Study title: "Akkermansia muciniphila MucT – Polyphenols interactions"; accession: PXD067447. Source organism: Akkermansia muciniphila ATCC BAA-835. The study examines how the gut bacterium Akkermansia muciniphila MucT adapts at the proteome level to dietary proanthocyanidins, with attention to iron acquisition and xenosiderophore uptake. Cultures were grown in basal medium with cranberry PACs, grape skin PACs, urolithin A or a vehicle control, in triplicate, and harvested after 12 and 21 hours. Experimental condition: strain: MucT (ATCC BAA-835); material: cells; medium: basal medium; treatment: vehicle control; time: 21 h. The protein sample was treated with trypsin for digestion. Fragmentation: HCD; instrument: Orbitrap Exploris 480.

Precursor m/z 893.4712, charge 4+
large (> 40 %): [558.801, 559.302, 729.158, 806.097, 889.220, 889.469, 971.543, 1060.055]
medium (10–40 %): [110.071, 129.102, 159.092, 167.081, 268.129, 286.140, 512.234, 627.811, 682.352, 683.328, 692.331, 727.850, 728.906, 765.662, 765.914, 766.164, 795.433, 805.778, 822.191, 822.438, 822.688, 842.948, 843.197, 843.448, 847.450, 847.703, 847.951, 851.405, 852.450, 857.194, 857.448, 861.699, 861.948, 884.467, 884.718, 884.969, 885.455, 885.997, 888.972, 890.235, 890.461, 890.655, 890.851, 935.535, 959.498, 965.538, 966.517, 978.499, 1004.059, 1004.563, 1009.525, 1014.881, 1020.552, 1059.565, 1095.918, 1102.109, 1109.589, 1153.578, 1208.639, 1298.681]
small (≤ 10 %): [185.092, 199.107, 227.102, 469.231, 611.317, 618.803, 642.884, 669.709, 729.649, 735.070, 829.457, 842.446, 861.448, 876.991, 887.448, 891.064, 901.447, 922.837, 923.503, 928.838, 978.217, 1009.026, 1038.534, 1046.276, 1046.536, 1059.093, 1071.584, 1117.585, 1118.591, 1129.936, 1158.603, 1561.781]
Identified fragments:
- 829.457: y14++
- 885.997: y15++ +L
- 935.535: y16++ +V
- 1004.059: y17++ +H
- 669.709: y17+++
- 1020.552: y25+++
- 1095.918: y27+++ +PE
- 822.191: y27++++
- 847.450: y28++++ +T
- 1158.603: y29+++ +S
- 185.092: b2 +PS
- 286.140: b3 +T
- 512.234: b5 +PE
- 851.405: b14++
- 129.102: y1-H2O
- 876.991: y15-H2O++
- 167.081: b2-H2O
- 268.129: b3-H2O
- 888.972: prec-H2O++++
- 889.220: prec-NH3++++
- 110.071: imm(H)
- 159.092: imm(W)
- 822.438: y27++++ iso1
- 822.688: y27++++ iso2
- 847.703: y28++++ iso1
- 847.951: y28++++ iso2
- 889.469: prec-NH3++++ iso1
- 1004.563: y17++ iso1
Candidate: PSTPEPHEQWYVLHVLSGQENSVRDRIIRK
Chance of being right: 90%
Modified residues: none
Formula: C158H248N48O47
Mass error: +1.8 ppm
Explained intensity: 29%
Bonds covered: 8 of 29
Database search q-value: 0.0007
Protein match: Transcription termination/antitermination protein NusG (nusG, B2UQY7)
Position in protein: 2-31
Taxon: Akkermansia muciniphila